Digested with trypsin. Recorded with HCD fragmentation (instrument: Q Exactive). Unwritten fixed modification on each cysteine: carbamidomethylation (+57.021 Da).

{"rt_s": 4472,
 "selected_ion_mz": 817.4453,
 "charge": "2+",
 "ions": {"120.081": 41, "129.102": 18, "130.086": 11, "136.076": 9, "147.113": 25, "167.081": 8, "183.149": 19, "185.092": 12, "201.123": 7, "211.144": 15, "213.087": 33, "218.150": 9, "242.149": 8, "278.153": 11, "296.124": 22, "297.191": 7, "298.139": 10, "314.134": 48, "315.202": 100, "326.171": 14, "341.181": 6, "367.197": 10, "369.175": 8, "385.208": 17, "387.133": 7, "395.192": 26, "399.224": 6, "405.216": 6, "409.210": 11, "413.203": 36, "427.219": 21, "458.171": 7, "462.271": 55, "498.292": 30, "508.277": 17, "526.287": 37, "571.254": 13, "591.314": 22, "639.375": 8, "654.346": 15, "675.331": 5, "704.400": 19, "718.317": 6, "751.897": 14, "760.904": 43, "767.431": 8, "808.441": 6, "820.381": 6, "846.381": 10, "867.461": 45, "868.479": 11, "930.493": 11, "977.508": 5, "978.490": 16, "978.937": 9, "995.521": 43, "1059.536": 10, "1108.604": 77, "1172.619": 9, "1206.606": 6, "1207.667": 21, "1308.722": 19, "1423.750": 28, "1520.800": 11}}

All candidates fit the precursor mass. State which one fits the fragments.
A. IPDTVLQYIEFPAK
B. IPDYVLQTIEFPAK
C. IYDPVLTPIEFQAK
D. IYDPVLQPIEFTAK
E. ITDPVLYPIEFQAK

Answer: A, IPDTVLQYIEFPAK. The b and y ions that match come to 22 for A, 14 for B, 4 for C, 4 for D and 10 for E.

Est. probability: 99%
Peak assignments: 120.081: F immonium, 129.102: y1-H2O, 130.086: y1-NH3, 136.076: Y immonium, 147.113: y1, 183.149: a2, 185.092: int PD-CO, 201.123: y2-NH3, 211.144: b2, 213.087: int PD, 218.150: y2, 242.149: int LQ, 296.124: int PDT-H2O, 297.191: y3-H2O, 314.134: int PDT, 315.202: y3, 326.171: b3, 399.224: a4, 405.216: int LQY, 409.210: b4-H2O, 413.203: int PDTV, 427.219: b4, 462.271: y4, 498.292: a5, 508.277: b5-H2O, 526.287: b5, 591.314: y5, 639.375: b6, 654.346: int PDTVLQ, 704.400: y6, 751.897: y13-H2O²⁺, 760.904: y13²⁺, 767.431: b7, 808.441: p-H2O²⁺, 867.461: y7, 930.493: b8, 977.508: y8-H2O, 978.490: y8-NH3, 995.521: y8, 1108.604: y9, 1172.619: b10, 1207.667: y10, 1308.722: y11, 1423.750: y12, 1520.800: y13